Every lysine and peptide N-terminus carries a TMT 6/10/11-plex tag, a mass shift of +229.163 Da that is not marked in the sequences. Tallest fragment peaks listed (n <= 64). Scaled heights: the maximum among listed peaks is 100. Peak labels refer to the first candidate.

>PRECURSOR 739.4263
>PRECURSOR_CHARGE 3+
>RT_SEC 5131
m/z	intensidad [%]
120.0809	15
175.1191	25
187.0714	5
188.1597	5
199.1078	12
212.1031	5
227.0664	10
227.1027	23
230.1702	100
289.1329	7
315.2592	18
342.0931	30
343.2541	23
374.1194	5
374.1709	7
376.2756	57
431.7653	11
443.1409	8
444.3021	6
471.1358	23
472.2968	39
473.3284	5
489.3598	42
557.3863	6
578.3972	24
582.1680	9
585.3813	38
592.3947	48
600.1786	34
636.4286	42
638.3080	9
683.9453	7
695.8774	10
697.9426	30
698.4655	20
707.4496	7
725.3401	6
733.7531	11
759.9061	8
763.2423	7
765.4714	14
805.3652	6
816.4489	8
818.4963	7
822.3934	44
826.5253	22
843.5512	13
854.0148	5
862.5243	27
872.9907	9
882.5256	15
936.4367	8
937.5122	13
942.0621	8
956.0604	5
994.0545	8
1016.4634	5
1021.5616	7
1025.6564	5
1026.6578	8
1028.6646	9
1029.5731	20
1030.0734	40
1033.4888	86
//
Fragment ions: 175.1191 y_1; 638.3080 y_6; 725.3401 y_7; 822.3934 y_8; 936.4367 y_9; 1033.4888 y_10; 695.8774 y_11 2+; 759.9061 y_12 2+; 816.4489 y_13 2+; 872.9907 y_14 2+; 937.5122 y_15 2+; 343.2541 b_1; 472.2968 b_2; 585.3813 b_3; 698.4655 b_4; 826.5253 b_5; 592.3947 b_6 2+; 697.9426 b_8 2+; 818.4963 b_11 2+; 854.0148 b_12 2+; 882.5256 b_13 2+; 956.0604 b_14 2+; 289.1329 y_2-NH3; 805.3652 y_8-NH3; 1016.4634 y_10-NH3; 315.2592 a_1; 444.3021 a_2; 557.3863 a_3; 733.7531 parent-NH3 3+; 212.1031 int. PN; 120.0809 imm F; 230.1702 whole tag
First choice: IELIQKPNPSGAGFMR
Assignment confidence: 0.99
Modifications: only the fixed ones
Theoretical neutral mass: 2215.2553 Da
Mass error: +0.8 ppm
Explained intensity: 55%
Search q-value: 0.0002
Precursor neutral mass: 2215.257 Da

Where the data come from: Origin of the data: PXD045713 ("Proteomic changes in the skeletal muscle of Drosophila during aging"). The sample comes from Drosophila melanogaster. Conditions of this sample: run type: fraction series; strain: w1118; material: thorax (skeletal muscle), male; mixed conditions: age 1 week and 8 weeks; fraction: 12. The peptides result from digestion with trypsin. The spectra come from Orbitrap Fusion, and fragmentation was by HCD.